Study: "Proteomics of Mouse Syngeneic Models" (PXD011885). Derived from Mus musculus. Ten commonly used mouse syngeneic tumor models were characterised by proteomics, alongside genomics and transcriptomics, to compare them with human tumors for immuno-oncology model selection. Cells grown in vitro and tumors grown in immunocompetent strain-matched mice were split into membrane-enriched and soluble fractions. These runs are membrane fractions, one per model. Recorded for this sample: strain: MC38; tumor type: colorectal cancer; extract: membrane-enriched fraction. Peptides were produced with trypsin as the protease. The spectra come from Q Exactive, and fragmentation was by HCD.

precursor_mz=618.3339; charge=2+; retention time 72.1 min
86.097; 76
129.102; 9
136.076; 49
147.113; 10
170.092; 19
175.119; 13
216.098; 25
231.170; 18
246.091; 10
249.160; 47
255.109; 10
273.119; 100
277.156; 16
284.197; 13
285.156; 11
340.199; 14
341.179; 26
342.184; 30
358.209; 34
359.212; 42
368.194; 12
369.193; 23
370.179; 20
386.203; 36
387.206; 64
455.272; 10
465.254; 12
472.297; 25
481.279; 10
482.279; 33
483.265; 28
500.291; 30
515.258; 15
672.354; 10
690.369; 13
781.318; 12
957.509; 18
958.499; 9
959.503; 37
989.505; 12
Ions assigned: 175.119: y1, 672.354: y5, 959.503: y8, 277.156: b2, 249.160: a2, 86.097: imm. L/I, 136.076: imm. Y
Proposed sequence: YLSSLNFVHR
Match probability: 90%
Chemical formula: C57H86N16O15
Calculated mass: 1234.6459 Da
Precursor error: +6.0 ppm
Share of listed intensity explained: 25%
Bonds covered: 3 of 9
From protein: Discoidin domain-containing receptor 2 (Ddr2, Q62371)
Position in protein: 699-708
Organism: Mus musculus